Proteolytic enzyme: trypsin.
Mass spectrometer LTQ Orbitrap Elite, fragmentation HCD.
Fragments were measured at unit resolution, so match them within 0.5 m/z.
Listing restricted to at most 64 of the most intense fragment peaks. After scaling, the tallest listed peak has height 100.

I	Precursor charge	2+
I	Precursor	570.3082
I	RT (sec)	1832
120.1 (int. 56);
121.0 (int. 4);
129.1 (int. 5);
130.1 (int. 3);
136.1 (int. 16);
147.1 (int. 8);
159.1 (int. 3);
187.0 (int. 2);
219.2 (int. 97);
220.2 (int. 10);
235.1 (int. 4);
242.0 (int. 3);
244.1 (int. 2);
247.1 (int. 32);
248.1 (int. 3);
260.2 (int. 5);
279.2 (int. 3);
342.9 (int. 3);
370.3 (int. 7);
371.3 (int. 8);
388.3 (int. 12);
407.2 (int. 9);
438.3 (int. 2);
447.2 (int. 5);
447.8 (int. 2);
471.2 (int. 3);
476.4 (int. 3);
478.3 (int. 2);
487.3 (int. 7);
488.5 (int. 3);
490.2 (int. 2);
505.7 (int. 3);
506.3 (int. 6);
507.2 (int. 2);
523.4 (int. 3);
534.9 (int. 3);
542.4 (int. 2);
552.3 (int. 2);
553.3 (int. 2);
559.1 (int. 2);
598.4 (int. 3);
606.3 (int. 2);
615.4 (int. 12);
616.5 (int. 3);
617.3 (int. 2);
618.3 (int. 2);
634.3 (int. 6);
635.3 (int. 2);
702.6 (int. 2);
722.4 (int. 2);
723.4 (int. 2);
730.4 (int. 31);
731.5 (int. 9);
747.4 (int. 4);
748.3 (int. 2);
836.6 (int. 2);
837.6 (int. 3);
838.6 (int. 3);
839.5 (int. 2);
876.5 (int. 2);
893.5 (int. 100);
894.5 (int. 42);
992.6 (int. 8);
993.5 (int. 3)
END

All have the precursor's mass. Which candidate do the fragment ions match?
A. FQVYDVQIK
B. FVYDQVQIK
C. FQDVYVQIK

B; FVYDQVQIK.

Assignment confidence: high
Annotated peaks: 129.1 = y1-H2O; 136.1 = immonium Y; 147.1 = y1; 219.2 = a2; 247.1 = b2; 260.2 = y2; 370.3 = y3-H2O; 371.3 = y3-NH3; 388.3 = y3; 447.2 = y7²⁺; 487.3 = y4; 488.5 = y4 iso1; 598.4 = y5-NH3; 615.4 = y5; 616.5 = y5 iso1; 730.4 = y6; 731.5 = y6 iso1; 876.5 = y7-NH3; 893.5 = y7; 894.5 = y7 iso1; 992.6 = y8; 993.5 = b8